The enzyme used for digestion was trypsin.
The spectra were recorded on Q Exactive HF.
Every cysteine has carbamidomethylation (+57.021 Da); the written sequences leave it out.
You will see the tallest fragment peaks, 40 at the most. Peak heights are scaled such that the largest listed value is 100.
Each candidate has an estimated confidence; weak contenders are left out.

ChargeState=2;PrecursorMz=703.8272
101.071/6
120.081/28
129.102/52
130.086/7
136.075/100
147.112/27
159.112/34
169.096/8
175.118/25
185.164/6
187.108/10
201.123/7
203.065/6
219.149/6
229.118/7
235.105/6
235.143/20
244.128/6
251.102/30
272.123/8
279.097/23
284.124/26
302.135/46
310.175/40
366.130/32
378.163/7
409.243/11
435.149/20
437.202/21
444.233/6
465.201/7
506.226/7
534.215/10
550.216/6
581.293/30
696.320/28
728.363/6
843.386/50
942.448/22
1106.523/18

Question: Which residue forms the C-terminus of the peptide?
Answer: Lysine, written K.

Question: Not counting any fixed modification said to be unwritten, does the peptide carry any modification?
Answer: No, none to report.

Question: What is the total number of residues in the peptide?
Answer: 12 residues.

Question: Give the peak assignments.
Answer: 147.11 y1, 310.18 y2, 409.24 y3, 581.29 y5, 696.32 y6, 843.39 y7, 942.45 y8, 187.11 b2, 302.14 b3, 465.20 b4, 129.10 y1-H2O, 130.09 y1-NH3, 169.10 b2-H2O, 284.12 b3-H2O, 159.11 a2, 437.20 a4, 203.07 int(SD), 251.10 int(DY-CO), 272.12 int(GDV), 279.10 int(DY), 366.13 int(SDY), 378.16 int(DYV), 435.15 int(FDGD), 120.08 immonium F, 136.08 immonium Y

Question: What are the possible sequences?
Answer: VSDYVFDGDVYK (prob. 0.99)

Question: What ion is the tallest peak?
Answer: The signal at m/z 136.075 corresponds to immonium Y, namely the immonium ion of tyrosine.